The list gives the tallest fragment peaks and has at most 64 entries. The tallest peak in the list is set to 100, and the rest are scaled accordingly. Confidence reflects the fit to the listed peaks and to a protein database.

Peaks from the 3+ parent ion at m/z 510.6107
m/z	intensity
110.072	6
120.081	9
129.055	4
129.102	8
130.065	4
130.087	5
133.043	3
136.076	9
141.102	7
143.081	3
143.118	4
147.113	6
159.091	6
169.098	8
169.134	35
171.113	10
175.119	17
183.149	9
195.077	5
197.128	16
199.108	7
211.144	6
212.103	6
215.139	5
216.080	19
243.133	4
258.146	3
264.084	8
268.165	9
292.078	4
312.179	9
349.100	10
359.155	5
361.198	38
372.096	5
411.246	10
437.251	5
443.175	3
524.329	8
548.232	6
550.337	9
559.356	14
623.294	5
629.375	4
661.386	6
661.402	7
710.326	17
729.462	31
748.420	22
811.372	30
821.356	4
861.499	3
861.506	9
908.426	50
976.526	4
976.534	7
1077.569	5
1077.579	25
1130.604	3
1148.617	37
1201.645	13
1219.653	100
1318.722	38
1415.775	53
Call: (+43.01)-APVAATDISHLVHR
Assignment confidence: 0.55
Peak identities:
  1219.653 y(11)
  1415.775 y(13)
  1318.722 y(12)
  1148.617 y(10)
  169.134 internal PV-28
  1077.579 y(9)
  748.420 y(6)
  175.119 y(1)
  197.128 internal PV
  1201.645 y(11)-18
  171.113 internal VA
  411.246 y(3)
  268.165 internal PVA
  312.179 y(2)
  861.506 y(7)
  524.329 y(4)
  976.534 y(8)
  212.103 b(2)
  661.386 y(5)
  110.072 imm(H)
  359.155 internal AATD
  437.251 internal SHLV
  143.118 internal VA-28
  1130.604 y(10)-18
  143.081 internal AA

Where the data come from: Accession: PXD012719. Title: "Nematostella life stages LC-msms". The sample originates from Nematostella vectensis. Peptides were generated by digestion with trypsin. MS/MS acquired on Q Exactive. Multiply charged fragments may be listed at their singly charged m/z, since the data were charge-deconvoluted.